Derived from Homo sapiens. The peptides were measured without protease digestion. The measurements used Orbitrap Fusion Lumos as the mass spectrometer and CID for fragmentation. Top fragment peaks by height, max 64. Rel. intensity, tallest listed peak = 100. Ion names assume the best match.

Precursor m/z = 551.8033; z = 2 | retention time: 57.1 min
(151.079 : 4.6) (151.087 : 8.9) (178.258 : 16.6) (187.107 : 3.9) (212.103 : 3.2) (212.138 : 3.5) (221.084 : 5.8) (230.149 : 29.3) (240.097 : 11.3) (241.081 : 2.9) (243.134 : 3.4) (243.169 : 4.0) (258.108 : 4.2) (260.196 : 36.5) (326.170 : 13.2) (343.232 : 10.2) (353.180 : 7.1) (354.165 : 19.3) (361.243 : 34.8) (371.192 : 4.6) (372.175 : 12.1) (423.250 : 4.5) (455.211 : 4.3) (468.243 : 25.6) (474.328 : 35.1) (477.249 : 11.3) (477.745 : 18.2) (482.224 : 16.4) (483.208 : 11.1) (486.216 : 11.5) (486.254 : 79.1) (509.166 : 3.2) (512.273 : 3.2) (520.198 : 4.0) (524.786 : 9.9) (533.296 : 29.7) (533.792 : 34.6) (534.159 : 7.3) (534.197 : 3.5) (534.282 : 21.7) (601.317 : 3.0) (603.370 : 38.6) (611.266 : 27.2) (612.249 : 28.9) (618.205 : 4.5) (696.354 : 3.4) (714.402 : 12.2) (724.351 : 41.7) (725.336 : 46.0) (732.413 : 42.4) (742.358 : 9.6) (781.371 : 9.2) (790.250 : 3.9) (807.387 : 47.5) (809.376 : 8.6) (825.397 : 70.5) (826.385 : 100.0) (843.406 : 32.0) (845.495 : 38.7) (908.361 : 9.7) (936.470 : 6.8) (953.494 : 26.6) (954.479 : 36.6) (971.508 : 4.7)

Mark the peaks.
826.385 [b7-NH3]; 486.254 [b8++]; 825.397 [b7-H2O]; 725.336 [b6-NH3]; 732.413 [y6]; 724.351 [b6-H2O]; 845.495 [y7]; 603.370 [y5]; 954.479 [b8-NH3]; 260.196 [y2]; 474.328 [y4]; 361.243 [y3]; 843.406 [b7]; 230.149 [internal TK]; 612.249 [b5-NH3]; 611.266 [b5-H2O]; 953.494 [b8-H2O]; 354.165 [b3-NH3]; 477.745 [b8-NH3++]; 482.224 [b4-H2O]; 714.402 [y6-H2O]; 372.175 [internal EIE]; 240.097 [b2-H2O]; 477.249 [b8-H2O++]; 483.208 [b4-NH3]; 343.232 [y3-H2O]; 742.358 [b6]; 353.180 [b3-H2O]; 971.508 [b8]; 371.192 [b3]; 423.250 [y7++]; 258.108 [b2]; 243.169 [y2-NH3]; 212.138 [internal TK-H2O]; 243.134 [internal EI]; 241.081 [b2-NH3]

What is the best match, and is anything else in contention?
- QEIEELTKI	confident

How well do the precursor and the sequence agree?
Calculation gives m/z 551.8032, hence an error of +0.3 ppm.

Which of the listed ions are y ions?
y2, y3, y4, y5, y6 and y7.

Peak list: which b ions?
b2, b3, b6, b7 and b8.